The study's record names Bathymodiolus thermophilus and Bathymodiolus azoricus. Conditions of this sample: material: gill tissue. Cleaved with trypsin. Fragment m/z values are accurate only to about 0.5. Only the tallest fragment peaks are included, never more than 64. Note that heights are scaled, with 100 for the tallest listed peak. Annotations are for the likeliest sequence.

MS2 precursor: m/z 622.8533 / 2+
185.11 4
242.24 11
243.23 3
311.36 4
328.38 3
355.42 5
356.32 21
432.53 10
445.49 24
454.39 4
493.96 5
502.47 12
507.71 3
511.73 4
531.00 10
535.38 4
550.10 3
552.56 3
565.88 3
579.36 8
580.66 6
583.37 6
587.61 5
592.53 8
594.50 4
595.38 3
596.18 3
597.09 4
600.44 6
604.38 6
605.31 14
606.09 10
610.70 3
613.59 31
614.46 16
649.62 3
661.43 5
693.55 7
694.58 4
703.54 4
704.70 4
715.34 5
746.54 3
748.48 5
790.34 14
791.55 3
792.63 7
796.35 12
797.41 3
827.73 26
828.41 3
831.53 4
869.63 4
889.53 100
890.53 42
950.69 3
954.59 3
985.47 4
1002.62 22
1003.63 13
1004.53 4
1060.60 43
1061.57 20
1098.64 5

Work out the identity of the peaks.
b2 = 185.11, b3 = 242.24, a4 = 328.38, b4 = 356.32, y4 = 432.53, y8++ = 445.49, y9++ = 502.47, y10++ = 531.00, b6-NH3 = 535.38, b6 = 552.56, y5 = 579.36, parent-H2O++ = 613.59, y6 = 693.55, y7 = 792.63, b8-NH3 = 796.35, b8-NH3 isotope = 797.41, y8 = 889.53, y8 isotope = 890.53, y10 = 1060.60, y10 isotope = 1061.57, b11 = 1098.64

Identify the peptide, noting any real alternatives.
AIGNPVNFTAIK 99%

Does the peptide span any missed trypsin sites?
The peptide contains none.

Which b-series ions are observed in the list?
b2, b3, b4, b6 and b11.

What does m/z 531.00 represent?
m/z 531.00 = y10++; the last 10 residues (GNPVNFTAIK), charge 2+.